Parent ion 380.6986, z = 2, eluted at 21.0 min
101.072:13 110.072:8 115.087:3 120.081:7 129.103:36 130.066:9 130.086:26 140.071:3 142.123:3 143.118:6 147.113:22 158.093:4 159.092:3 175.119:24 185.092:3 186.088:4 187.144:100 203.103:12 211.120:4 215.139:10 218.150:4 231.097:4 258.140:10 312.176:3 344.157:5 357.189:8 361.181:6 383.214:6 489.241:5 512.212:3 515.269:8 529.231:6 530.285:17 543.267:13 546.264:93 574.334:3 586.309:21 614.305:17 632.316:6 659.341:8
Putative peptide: TLGQGER
Confidence: 90%
Modifications: none | Formula: C30H53N11O12 | Mass error: -6.4 ppm | From protein: Pleckstrin homology domain-containing family A member 7 (PLEKHA7, Q6IQ23) | Protein's organism: Homo sapiens | Measured neutral mass: 759.383 Da | Residues the ladder does not order: G5-E6
Annotation:
101.072 13 immonium Q
110.072 8 n/a
115.087 3 n/a
120.081 7 n/a
129.103 36 n/a
130.066 9 n/a
130.086 26 n/a
140.071 3 n/a
142.123 3 n/a
143.118 6 n/a
147.113 22 n/a
158.093 4 y1-NH3
159.092 3 n/a
175.119 24 y1
185.092 3 n/a
186.088 4 internal GQ
187.144 100 a2
203.103 12 n/a
211.120 4 n/a
215.139 10 b2
218.150 4 n/a
231.097 4 n/a
258.140 10 n/a
312.176 3 n/a
344.157 5 y3-NH3
357.189 8 n/a
361.181 6 y3
383.214 6 n/a
489.241 5 y4
512.212 3 n/a
515.269 8 n/a
529.231 6 y5-NH3
530.285 17 n/a
543.267 13 n/a
546.264 93 y5
574.334 3 n/a
586.309 21 n/a
614.305 17 n/a
632.316 6 n/a
659.341 8 y6

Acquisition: Derived from Homo sapiens. Recorded for this sample: run type: fraction series; material: kidney cortex biopsy, pooled; fraction: gel slice 06. The proteins were cleaved with trypsin. MS/MS acquired on Q Exactive HF.